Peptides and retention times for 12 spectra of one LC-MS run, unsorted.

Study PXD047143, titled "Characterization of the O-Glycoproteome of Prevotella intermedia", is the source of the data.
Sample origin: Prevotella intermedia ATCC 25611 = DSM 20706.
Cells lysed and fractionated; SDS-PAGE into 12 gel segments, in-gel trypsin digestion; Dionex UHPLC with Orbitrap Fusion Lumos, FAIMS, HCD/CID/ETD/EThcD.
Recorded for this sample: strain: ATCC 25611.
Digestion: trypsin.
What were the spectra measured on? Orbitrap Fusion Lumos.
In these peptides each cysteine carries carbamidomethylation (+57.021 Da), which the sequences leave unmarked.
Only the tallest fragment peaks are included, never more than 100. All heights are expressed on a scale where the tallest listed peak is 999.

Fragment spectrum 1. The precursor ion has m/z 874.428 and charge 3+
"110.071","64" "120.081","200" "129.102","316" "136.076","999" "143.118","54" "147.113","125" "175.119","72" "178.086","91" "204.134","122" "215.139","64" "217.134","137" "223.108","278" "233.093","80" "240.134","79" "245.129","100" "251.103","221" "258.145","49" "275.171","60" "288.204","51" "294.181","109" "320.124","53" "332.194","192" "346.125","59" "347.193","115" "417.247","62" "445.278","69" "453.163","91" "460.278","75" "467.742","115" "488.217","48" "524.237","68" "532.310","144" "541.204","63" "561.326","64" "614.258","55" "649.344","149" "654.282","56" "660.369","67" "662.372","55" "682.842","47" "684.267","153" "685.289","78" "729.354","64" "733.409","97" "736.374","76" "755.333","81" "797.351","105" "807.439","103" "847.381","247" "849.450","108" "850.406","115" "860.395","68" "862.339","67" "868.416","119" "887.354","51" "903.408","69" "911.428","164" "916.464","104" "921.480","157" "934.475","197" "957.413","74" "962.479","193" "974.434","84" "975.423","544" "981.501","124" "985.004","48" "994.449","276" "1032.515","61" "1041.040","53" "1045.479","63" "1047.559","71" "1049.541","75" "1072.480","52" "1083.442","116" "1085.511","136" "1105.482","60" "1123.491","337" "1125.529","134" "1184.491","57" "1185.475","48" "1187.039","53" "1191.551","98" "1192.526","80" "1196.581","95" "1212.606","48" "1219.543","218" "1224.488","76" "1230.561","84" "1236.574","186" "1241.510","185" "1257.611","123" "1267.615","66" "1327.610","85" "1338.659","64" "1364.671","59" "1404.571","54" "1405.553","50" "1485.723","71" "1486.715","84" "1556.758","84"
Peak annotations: 175.119 [y1], 288.204 [y2], 417.247 [y3], 847.381 [y7], 994.449 [y8], 1123.491 [y9], 1236.574 [y10], 1364.671 [y11], 682.842 [y11(2+)], 1041.040 [y17(2+)], 541.204 [b5], 654.282 [b6], 755.333 [b7], 868.416 [b8], 981.501 [b9], 1257.611 [b11], 916.464 [b16(2+)], 1105.482 [y9-H2O], 1219.543 [y10-NH3], 850.406 [b8-H2O], 110.071 [immonium H], 120.081 [immonium F]
Candidates:
* NSDSHITIIFEKIEFGEEDELR [near certain, 99%]
Likely also present: YSSDPSEYHAFAAAYNDATTIAEK [z=3] - 147.113 [y1], 251.103 [b2], 347.193 [y3], 453.163 [b4], 460.278 [y4], 561.326 [y5], 662.372 [y6], 733.409 [y7], 962.479 [y9], 1196.581 [y11], 1267.615 [y12], 1338.659 [y13], 1485.723 [y14], 1556.758 [y15]
Eluted at 46.0 min

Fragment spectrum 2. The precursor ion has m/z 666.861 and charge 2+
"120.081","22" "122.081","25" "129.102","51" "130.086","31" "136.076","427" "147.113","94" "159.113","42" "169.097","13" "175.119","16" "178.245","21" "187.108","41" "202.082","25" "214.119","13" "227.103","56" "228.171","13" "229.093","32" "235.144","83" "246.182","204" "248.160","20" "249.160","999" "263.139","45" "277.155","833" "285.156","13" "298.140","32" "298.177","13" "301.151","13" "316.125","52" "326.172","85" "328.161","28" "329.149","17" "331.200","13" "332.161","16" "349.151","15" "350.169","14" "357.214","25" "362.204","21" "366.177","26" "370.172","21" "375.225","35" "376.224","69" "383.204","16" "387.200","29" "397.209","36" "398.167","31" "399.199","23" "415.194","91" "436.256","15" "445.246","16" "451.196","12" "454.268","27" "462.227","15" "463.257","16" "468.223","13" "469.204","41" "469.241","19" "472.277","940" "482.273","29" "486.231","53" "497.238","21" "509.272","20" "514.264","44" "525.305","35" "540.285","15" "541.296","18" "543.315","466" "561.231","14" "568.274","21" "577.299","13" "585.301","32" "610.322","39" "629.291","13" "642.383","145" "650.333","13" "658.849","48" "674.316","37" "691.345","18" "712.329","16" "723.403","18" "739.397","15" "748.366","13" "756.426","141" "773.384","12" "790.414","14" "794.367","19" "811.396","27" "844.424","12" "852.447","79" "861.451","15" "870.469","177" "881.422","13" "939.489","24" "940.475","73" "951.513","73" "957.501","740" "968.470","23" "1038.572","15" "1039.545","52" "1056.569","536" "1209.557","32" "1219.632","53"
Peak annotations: 147.113 [y1], 246.182 [y2], 375.225 [y3], 472.277 [y4], 543.315 [y5], 642.383 [y6], 756.426 [y7], 870.469 [y8], 957.501 [y9], 1056.569 [y10], 1219.632 [y11], 610.322 [y11(2+)], 277.155 [b2], 376.224 [b3], 463.257 [b4], 577.299 [b5], 691.345 [b6], 790.414 [b7], 861.451 [b8], 129.102 [y1-H2O], 130.086 [y1-NH3], 228.171 [y2-H2O], 357.214 [y3-H2O], 454.268 [y4-H2O], 525.305 [y5-H2O], 739.397 [y7-NH3], 939.489 [y9-H2O], 1039.545 [y10-NH3], 445.246 [b4-H2O], 674.316 [b6-NH3], 773.384 [b7-NH3], 844.424 [b8-NH3], 249.160 [a2], 159.113 [int(VS-CO)], 169.097 [int(AP)], 187.108 [int(VS)], 202.082 [int(SN)], 214.119 [int(NV)], 227.103 [int(PE)], 229.093 [int(NN)], 235.144 [int(YV-CO)], 263.139 [int(YV)], 285.156 [int(NVA)], 298.140 [int(APE)], 301.151 [int(VSN)], 316.125 [int(SNN)], 326.172 [int(PEV)], 328.161 [int(NNV)], 332.161 [int(YVS-H2O)], 350.169 [int(YVS)], 397.209 [int(VAPE)], 399.199 [int(NNVA)], 415.194 [int(VSNN)], 136.076 [immonium Y]
Candidates:
* LYVSNNVAPEVK [near certain, 99%]
Eluted at 30.6 min

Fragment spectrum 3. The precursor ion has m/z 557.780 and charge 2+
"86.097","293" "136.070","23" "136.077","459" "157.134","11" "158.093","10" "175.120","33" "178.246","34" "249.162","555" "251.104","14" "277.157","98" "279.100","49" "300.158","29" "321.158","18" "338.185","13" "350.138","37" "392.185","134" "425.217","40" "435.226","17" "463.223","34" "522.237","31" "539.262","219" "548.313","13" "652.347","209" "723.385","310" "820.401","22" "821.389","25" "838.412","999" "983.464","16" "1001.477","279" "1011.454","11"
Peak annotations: 175.120 [y1], 338.185 [y2], 425.217 [y3], 539.262 [y4], 652.347 [y5], 723.385 [y6], 838.412 [y7], 1001.477 [y8], 277.157 [b2], 392.185 [b3], 463.223 [b4], 158.093 [y1-NH3], 321.158 [y2-NH3], 522.237 [y4-NH3], 820.401 [y7-H2O], 821.389 [y7-NH3], 983.464 [y8-H2O], 249.162 [a2], 435.226 [a4], 251.104 [int(SY)], 279.100 [int(YD)], 300.158 [int(DAI)], 350.138 [int(YDA)], 86.097 [immonium L/I], 136.077 [immonium Y]
Candidates:
* LYDAINSYR [near certain, 99%]
Eluted at 30.5 min

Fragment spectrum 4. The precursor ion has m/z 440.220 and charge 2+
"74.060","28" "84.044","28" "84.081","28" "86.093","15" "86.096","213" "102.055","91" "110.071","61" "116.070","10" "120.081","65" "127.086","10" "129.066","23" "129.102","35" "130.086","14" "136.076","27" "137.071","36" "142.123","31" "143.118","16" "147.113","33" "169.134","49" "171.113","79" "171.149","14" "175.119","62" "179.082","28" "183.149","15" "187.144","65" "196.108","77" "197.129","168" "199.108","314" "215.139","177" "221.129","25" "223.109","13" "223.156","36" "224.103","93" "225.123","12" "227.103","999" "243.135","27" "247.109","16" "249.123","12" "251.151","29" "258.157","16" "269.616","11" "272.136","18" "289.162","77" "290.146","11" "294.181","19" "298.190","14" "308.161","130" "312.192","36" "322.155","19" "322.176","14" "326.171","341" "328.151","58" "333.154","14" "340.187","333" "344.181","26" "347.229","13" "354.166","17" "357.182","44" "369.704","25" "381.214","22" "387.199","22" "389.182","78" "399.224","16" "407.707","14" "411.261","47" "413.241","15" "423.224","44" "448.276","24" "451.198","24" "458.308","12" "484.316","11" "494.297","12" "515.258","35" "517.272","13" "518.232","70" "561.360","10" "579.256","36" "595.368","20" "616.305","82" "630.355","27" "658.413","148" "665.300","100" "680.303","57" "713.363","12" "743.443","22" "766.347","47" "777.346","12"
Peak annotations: 175.119 [y1], 289.162 [y2], 518.232 [y5], 665.300 [y6], 333.154 [y6(2+)], 766.347 [y7], 215.139 [b2], 272.136 [y2-NH3], 197.129 [b2-H2O], 187.144 [a2], 74.060 [immonium T], 86.096 [immonium L/I], 120.081 [immonium F]
Candidates:
* ITFGGDNR [near certain, 99%]
Eluted at 26.1 min

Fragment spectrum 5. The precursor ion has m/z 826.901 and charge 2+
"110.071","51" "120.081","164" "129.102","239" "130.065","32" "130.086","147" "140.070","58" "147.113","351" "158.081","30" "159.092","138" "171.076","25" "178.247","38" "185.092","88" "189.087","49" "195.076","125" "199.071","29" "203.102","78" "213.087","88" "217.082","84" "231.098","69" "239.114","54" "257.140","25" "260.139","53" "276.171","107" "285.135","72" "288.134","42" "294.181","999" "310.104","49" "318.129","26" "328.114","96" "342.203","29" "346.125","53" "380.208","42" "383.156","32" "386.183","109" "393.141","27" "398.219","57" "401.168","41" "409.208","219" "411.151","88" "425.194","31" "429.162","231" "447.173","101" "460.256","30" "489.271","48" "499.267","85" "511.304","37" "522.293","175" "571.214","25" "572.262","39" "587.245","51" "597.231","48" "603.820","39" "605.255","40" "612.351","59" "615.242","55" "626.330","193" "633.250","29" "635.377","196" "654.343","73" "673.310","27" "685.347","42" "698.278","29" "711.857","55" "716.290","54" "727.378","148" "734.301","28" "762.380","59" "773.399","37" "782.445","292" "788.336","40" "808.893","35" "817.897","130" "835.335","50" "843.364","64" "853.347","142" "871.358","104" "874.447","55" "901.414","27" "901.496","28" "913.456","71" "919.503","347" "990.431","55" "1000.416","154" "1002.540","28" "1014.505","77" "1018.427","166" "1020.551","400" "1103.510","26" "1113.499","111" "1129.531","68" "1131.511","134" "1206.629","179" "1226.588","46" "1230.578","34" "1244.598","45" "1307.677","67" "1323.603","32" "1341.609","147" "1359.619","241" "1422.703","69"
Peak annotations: 147.113 [y1], 294.181 [y2], 409.208 [y3], 522.293 [y4], 635.377 [y5], 782.445 [y6], 919.503 [y7], 460.256 [y7(2+)], 1020.551 [y8], 1206.629 [y9], 603.820 [y9(2+)], 1307.677 [y10], 654.343 [y10(2+)], 1422.703 [y11], 711.857 [y11(2+)], 762.380 [y12(2+)], 231.098 [b2], 346.125 [b3], 447.173 [b4], 633.250 [b5], 734.301 [b6], 871.358 [b7], 1018.427 [b8], 1131.511 [b9], 1244.598 [b10], 1359.619 [b11], 129.102 [y1-H2O], 130.086 [y1-NH3], 276.171 [y2-H2O], 901.496 [y7-H2O], 1002.540 [y8-H2O], 213.087 [b2-H2O], 328.114 [b3-H2O], 429.162 [b4-H2O], 615.242 [b5-H2O], 716.290 [b6-H2O], 853.347 [b7-H2O], 1000.416 [b8-H2O], 1113.499 [b9-H2O], 1226.588 [b10-H2O], 1341.609 [b11-H2O], 203.102 [a2], 318.129 [a3], 605.255 [a5], 843.364 [a7], 990.431 [a8], 1103.510 [a9], 817.897 [precursor-H2O(2+)], 189.087 [int(TD-CO)], 199.071 [int(TD-H2O)], 217.082 [int(TD)], 239.114 [int(TH)], 257.140 [int(HF-CO)], 260.139 [int(TW-CO)], 285.135 [int(HF)], 288.134 [int(TW)], 342.203 [int(LLD)], 386.183 [int(THF)], 398.219 [int(HFL)], 425.194 [int(WTH)], 489.271 [int(FLLD)], 499.267 [int(THFL)], 511.304 [int(HFLL)], 572.262 [int(WTHF)], 110.071 [immonium H], 120.081 [immonium F], 159.092 [immonium W]
Candidates:
* ETDTWTHFLLDFK [near certain, 99%]
Eluted at 50.5 min

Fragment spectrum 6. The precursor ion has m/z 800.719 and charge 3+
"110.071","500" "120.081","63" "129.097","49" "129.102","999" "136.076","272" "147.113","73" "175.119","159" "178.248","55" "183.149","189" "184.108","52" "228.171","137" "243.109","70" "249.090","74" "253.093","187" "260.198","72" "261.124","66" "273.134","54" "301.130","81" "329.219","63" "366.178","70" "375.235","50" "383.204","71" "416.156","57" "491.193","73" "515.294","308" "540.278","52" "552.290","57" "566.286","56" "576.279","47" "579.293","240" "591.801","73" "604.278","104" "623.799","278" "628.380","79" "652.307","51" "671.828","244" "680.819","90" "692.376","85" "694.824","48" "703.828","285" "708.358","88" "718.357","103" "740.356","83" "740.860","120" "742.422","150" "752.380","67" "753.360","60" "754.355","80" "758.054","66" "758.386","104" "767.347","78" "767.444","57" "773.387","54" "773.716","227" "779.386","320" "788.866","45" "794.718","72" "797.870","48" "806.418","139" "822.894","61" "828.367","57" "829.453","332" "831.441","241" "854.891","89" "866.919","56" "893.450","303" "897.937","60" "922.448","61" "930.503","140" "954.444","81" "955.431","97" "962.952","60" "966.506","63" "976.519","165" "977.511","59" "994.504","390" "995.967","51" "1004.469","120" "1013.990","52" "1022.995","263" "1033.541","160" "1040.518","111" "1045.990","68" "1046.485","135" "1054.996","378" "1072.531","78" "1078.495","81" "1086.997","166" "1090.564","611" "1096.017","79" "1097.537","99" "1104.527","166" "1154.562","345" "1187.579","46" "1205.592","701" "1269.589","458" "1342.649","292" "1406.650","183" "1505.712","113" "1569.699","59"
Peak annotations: 175.119 [y1], 375.235 [y3], 579.293 [y5], 692.376 [y6], 806.418 [y7], 893.450 [y8], 1040.518 [y9], 1097.537 [y10], 1154.562 [y11], 1269.589 [y12], 1406.650 [y13], 703.828 [y13(2+)], 1569.699 [y14], 962.952 [y17(2+)], 1086.997 [y19(2+)], 228.171 [b2], 329.219 [b3], 718.357 [b6], 831.441 [b7], 994.504 [b8], 566.286 [b9(2+)], 623.799 [b10(2+)], 652.307 [b11(2+)], 680.819 [b12(2+)], 754.355 [b13(2+)], 797.870 [b14(2+)], 854.891 [b15(2+)], 515.294 [y5-CH4SO], 628.380 [y6-CH4SO], 742.422 [y7-CH4SO], 829.453 [y8-CH4SO], 976.519 [y9-CH4SO], 1033.541 [y10-CH4SO], 1090.564 [y11-CH4SO], 1205.592 [y12-CH4SO], 1342.649 [y13-CH4SO], 671.828 [y13-CH4SO(2+)], 694.824 [y13-H2O(2+)], 1505.712 [y14-CH4SO], 954.444 [y17-NH3(2+)], 1054.996 [y19-CH4SO(2+)], 767.444 [b7-CH4SO], 930.503 [b8-CH4SO], 788.866 [b14-H2O(2+)], 966.506 [a8], 779.386 [precursor-CH4SO(3+)], 794.718 [precursor-H2O(3+)], 416.156 [int(YHD)], 491.193 [int(TM[Oxidation]QN)], 110.071 [immonium H], 120.081 [immonium F], 136.076 [immonium Y]
Candidates:
* KVTM[Oxidation]QNLYHDGGFSNIGM[Oxidation]SLR [near certain, 99%]
Eluted at 31.2 min

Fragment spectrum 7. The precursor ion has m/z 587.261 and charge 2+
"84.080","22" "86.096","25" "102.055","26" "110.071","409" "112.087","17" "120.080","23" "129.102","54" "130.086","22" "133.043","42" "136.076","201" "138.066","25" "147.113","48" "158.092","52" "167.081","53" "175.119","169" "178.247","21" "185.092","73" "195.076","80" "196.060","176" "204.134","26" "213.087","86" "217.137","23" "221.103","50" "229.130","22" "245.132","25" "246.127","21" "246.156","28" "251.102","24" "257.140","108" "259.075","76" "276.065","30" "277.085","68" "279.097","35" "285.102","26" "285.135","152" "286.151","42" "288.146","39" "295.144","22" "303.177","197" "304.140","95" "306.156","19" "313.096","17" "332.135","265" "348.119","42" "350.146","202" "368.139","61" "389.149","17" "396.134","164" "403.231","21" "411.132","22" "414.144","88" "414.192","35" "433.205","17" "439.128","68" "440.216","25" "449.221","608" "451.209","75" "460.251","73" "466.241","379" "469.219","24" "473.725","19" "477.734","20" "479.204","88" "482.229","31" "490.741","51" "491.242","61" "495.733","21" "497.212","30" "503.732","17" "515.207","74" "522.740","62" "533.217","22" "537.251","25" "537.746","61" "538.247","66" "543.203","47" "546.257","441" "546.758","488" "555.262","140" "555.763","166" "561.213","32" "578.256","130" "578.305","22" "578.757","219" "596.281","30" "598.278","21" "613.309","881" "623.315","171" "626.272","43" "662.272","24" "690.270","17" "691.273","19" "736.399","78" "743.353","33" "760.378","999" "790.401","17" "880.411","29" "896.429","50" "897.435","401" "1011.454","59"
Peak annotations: 175.119 [y1], 246.156 [y2], 303.177 [y3], 466.241 [y4], 613.309 [y5], 760.378 [y6], 897.435 [y7], 449.221 [y7(2+)], 522.740 [y8(2+)], 277.085 [b2], 414.144 [b3], 561.213 [b4], 158.092 [y1-NH3], 229.130 [y2-NH3], 286.151 [y3-NH3], 596.281 [y5-NH3], 743.353 [y6-NH3], 880.411 [y7-NH3], 490.741 [y8-CH4SO(2+)], 213.087 [b2-CH4SO], 259.075 [b2-H2O], 350.146 [b3-CH4SO], 396.134 [b3-H2O], 497.212 [b4-CH4SO], 543.203 [b4-H2O], 690.270 [b5-H2O], 102.055 [a1], 533.217 [a4], 555.262 [precursor-CH4SO(2+)], 578.256 [precursor-H2O(2+)], 257.140 [int(HF-CO)], 285.102 [int(M[Oxidation]H)], 285.135 [int(HF)], 295.144 [int(FF)], 110.071 [immonium H], 112.087 [immonium R-NH3], 120.080 [immonium F], 136.076 [immonium Y], 491.242 [y8-CH4SO(2+) 13C], 555.763 [precursor-CH4SO(2+) 13C]
Candidates:
* EM[Oxidation]HFFYGAR [near certain, 99%]
Eluted at 26.0 min

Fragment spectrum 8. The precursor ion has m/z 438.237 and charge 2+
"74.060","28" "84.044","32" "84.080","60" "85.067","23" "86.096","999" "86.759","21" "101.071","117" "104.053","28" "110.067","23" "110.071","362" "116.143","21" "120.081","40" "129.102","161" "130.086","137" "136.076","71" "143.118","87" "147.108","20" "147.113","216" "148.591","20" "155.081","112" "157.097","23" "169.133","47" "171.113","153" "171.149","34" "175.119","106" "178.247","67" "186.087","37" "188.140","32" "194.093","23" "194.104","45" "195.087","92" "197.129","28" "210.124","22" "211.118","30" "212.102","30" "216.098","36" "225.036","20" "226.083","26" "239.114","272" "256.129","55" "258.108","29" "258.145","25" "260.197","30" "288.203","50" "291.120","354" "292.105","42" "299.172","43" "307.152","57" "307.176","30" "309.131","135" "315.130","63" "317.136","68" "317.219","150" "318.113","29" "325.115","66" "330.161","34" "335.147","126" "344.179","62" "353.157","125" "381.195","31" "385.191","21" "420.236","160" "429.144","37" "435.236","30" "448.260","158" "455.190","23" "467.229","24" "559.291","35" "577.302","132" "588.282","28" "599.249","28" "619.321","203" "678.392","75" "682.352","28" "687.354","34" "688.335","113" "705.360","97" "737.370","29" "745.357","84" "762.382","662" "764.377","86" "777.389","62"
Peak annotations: 147.113 [y1], 260.197 [y2], 317.219 [y3], 448.260 [y4], 577.302 [y5], 705.360 [y6], 762.382 [y7], 171.113 [b2], 299.172 [b3], 129.102 [y1-H2O], 130.086 [y1-NH3], 559.291 [y5-H2O], 687.354 [y6-H2O], 688.335 [y6-NH3], 344.179 [y6-H2O(2+)], 745.357 [y7-NH3], 599.249 [b6-NH3], 143.118 [a2], 186.087 [int(GQ)], 258.108 [int(QE)], 315.130 [int(GQE)], 318.113 [int(EMG)], 84.044 [immonium E-H2O], 84.080 [immonium K-NH3], 86.096 [immonium L/I], 101.071 [immonium Q], 104.053 [immonium M]
Candidates:
* LGQEMGIK [near certain, 99%]
Eluted at 24.9 min

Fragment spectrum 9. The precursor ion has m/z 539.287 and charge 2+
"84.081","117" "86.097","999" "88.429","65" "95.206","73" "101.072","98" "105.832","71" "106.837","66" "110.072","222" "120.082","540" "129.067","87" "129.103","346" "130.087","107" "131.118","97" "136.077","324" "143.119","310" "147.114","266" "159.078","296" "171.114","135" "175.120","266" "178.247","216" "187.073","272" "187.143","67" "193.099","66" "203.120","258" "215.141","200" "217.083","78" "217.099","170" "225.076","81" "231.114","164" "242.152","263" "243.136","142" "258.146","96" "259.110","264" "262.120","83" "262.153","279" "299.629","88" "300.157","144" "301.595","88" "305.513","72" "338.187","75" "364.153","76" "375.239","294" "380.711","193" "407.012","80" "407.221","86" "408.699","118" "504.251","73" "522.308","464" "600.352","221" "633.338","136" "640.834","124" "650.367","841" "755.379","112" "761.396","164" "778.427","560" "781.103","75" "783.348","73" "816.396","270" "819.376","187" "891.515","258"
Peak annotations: 175.120 [y1], 262.153 [y2], 375.239 [y3], 522.308 [y4], 650.367 [y5], 778.427 [y6], 891.515 [y7], 187.073 [b2], 300.157 [b3], 633.338 [y5-NH3], 761.396 [y6-NH3], 380.711 [y6-H2O(2+)], 159.078 [a2], 215.141 [int(EL-CO)], 242.152 [int(LQ)], 243.136 [int(EL)], 86.097 [immonium L/I], 101.072 [immonium Q], 120.082 [immonium F]
Candidates:
* GELQQFISR [near certain, 99%]
Eluted at 33.7 min

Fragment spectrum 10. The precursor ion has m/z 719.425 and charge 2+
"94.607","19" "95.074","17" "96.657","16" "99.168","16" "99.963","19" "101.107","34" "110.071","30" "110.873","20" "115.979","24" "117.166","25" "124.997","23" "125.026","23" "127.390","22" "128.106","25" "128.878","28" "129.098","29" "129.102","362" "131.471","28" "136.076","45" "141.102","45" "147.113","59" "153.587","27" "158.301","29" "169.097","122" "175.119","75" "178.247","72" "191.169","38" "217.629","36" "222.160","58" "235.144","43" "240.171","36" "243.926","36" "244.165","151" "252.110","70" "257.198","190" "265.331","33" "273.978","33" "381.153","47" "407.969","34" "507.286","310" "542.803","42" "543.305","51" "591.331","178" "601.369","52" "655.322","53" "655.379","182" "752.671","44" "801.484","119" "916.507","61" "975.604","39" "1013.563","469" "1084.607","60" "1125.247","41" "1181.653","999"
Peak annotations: 175.119 [y1], 601.369 [y5], 801.484 [y7], 916.507 [y8], 1013.563 [y9], 507.286 [y9(2+)], 1084.607 [y10], 542.803 [y10(2+)], 1181.653 [y11], 591.331 [y11(2+)], 655.379 [y12(2+)], 257.198 [b2], 240.171 [b2-NH3], 101.107 [a1], 141.102 [int(PA-CO)], 169.097 [int(PA)], 543.305 [y10(2+) 13C]
Candidates:
* KKPAPDTVIEALR [near certain, 99%]
Eluted at 27.4 min

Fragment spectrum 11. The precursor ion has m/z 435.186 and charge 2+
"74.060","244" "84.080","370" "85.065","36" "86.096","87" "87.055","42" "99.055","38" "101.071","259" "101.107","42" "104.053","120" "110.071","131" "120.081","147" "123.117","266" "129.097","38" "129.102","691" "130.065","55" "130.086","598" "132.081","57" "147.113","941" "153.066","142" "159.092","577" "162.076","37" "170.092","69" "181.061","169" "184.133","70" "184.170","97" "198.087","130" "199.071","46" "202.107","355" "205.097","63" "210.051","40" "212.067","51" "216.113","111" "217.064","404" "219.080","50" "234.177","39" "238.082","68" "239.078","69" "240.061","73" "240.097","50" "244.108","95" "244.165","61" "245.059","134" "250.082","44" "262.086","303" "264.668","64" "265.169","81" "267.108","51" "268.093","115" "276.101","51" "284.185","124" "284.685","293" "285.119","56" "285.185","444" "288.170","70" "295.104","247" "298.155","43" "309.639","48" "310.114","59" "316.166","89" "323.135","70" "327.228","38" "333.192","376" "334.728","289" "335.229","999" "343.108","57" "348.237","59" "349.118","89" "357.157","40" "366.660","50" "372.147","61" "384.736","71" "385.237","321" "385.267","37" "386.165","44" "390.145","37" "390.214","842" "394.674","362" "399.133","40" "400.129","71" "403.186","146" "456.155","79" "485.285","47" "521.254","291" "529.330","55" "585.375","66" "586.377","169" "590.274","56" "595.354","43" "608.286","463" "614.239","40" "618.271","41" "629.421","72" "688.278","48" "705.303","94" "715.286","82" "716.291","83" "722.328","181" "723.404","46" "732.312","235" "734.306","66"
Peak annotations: 147.113 [y1], 333.192 [y2], 390.214 [y3], 521.254 [y4], 608.286 [y5], 722.328 [y6], 262.086 [b2], 349.118 [b3], 129.102 [y1-H2O], 130.086 [y1-NH3], 316.166 [y2-NH3], 590.274 [y5-H2O], 705.303 [y6-NH3], 198.087 [b2-CH4SO], 245.059 [b2-NH3], 285.119 [b3-CH4SO], 403.186 [precursor-CH4SO(2+)], 276.101 [int(SMG)], 390.145 [int(NSMG)], 84.080 [immonium K-NH3], 87.055 [immonium N], 101.107 [immonium K], 104.053 [immonium M], 159.092 [immonium W]
Candidates:
* M[Oxidation]NSMGWK [near certain, 99%]
Eluted at 22.7 min

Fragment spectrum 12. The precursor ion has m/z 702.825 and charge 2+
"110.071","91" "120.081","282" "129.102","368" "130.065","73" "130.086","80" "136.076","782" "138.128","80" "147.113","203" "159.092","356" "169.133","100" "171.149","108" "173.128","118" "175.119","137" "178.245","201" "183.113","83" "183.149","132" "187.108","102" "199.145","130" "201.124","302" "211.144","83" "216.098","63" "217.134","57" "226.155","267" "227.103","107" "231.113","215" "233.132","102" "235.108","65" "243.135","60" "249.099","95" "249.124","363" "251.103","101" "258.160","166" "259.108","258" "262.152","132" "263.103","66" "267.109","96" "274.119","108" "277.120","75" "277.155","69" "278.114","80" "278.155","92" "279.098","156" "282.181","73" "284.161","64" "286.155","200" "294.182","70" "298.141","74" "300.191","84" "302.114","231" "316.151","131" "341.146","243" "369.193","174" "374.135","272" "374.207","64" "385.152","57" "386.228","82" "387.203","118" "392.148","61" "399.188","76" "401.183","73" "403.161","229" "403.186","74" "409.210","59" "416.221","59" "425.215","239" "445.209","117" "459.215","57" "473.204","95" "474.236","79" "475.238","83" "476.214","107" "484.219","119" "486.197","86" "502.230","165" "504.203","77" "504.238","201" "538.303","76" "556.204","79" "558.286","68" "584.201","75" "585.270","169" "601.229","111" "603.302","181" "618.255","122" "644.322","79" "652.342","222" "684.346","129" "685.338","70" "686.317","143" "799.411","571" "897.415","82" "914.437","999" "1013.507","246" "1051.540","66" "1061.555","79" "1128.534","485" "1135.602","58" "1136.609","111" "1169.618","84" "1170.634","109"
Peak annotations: 175.119 [y1], 262.152 [y2], 425.215 [y3], 538.303 [y4], 652.342 [y5], 799.411 [y6], 914.437 [y7], 1013.507 [y8], 1128.534 [y9], 277.120 [b2], 392.148 [b3], 897.415 [y7-NH3], 259.108 [b2-H2O], 374.135 [b3-H2O], 473.204 [b4-H2O], 249.124 [a2], 476.214 [int(VDFN)], 120.081 [immonium F], 136.076 [immonium Y]
Candidates:
* EFDVDFNIYSR [near certain, 99%]
Eluted at 46.4 min